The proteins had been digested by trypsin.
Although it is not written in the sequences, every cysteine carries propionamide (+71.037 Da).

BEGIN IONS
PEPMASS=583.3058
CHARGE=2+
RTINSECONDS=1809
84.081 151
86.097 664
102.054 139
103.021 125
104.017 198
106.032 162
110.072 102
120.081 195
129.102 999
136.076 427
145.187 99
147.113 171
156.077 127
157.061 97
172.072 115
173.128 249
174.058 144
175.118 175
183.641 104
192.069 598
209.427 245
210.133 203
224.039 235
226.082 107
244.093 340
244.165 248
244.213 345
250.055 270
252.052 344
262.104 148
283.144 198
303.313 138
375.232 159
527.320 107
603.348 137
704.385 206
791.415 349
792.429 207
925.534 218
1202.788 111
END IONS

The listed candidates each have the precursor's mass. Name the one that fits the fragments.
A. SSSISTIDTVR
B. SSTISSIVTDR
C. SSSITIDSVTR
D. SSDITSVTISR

Best fit: A

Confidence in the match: 99%
Assignments:
- 86.097: imm(L/I)
- 791.415: y7
- 244.093: b3-H2O
- 704.385: y6
- 175.118: y1
- 375.232: y3
- 262.104: b3
- 603.348: y5
- 157.061: b2-H2O